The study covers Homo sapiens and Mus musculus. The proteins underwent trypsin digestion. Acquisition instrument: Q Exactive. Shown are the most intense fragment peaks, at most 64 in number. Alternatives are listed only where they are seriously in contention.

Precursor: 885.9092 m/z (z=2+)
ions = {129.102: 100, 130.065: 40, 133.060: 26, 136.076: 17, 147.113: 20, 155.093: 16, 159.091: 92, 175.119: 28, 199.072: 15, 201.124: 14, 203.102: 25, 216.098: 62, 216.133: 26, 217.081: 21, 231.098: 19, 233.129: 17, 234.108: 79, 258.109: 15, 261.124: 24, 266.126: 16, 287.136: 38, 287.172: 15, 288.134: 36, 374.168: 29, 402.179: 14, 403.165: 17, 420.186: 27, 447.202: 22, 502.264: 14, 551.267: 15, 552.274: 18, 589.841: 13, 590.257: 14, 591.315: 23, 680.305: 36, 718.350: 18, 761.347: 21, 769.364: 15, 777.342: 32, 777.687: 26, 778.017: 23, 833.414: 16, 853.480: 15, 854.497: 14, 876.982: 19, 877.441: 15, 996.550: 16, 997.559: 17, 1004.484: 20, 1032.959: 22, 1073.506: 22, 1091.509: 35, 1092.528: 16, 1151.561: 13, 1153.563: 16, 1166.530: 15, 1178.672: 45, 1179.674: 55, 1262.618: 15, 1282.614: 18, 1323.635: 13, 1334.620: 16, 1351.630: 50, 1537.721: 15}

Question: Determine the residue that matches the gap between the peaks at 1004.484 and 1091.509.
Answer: The separation is 87.025, consistent with serine (S) at residue mass 87.032.

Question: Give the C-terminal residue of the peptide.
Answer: Residue: asparagine (N).

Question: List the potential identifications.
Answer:
- SQASKPAYGNSPYWTN, 99%

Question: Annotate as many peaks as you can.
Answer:
159.091 → immonium W
234.108 → y2+
216.098 → b2+
1351.630 → b13+
287.136 → b3+
680.305 → y5+
288.134 → int(WT)
1091.509 → b11+
374.168 → b4+
420.186 → y3+
216.133 → int(SK)
133.060 → y1+
261.124 → int(PY)
1073.506 → b11-H2O+
447.202 → int(PYW)
217.081 → y2-NH3+
1004.484 → b10+
403.165 → y3-NH3+
233.129 → int(PY-CO)
136.076 → immonium Y
833.414 → b8+
1334.620 → b13-NH3+
287.172 → int(ASK)
199.072 → b2-NH3+
769.364 → b14++
1537.721 → b14+
590.257 → int(PAYGNS)
402.179 → y3-H2O+
502.264 → b5+
1323.635 → a13+

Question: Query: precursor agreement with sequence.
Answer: We calculate m/z 885.9077, so the error is +1.7 ppm.

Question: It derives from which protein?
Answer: Ubiquitin-associated protein 2 (UBAP2, Q5T6F2, Homo sapiens), residues 1104 to 1119.